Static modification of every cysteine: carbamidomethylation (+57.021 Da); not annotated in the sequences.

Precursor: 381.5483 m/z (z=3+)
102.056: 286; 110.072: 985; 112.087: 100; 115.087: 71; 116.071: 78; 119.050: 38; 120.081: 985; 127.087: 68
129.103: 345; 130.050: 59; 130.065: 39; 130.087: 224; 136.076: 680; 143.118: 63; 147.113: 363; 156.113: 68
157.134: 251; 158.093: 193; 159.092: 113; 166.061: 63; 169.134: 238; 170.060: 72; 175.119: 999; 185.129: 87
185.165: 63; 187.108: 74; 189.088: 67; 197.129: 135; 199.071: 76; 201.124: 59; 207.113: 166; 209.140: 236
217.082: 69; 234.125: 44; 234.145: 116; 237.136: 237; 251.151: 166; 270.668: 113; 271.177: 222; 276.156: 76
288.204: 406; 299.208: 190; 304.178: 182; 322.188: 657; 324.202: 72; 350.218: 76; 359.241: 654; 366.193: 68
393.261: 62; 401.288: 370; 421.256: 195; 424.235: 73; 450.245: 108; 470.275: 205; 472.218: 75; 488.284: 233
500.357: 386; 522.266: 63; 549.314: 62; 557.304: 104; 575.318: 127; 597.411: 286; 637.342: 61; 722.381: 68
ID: AIHVFSEALR
Chance of being right: 0.99
Mods: none; Chemical formula: C52H83N15O14; Monoisotopic mass: 1141.6244 Da; Cleavages seen: 8 of 9; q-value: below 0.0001; Taxon: Neurospora crassa; Precursor neutral mass: 1141.623 Da; Stretches of unproven order: A1-I2
Labelled peaks:
ion	m/z
y1	175.119
immonium F	120.081
immonium H	110.072
b3	322.188
y3	359.241
y2	288.204
immonium E	102.056
a2	157.134
internal-HV	237.136
internal-HV-CO	209.140
y4	488.284
y2-NH3	271.177
y4-H2O	470.275
b4	421.256
y1-NH3	158.093
b3-H2O	304.178
internal-IH	251.151
y5	575.318
y5-H2O	557.304
immonium R-NH3	112.087
b2	185.129
internal-SE-H2O	199.071
internal-IHV	350.218
internal-SE	217.082
y6	722.381
internal-SE-CO	189.088
a4	393.261
b6-H2O	637.342

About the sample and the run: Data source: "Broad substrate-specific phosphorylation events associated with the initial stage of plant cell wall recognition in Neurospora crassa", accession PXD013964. The sample was obtained from Neurospora crassa. Sample conditions: strain: FGSC 2489; genotype: wild type; medium: Vogel's salts, pre-grown on 2% sucrose; treatment: cellobiose; dose: 0.5%; time: 2 minute. Proteins were digested with trypsin. Instrument = Q Exactive.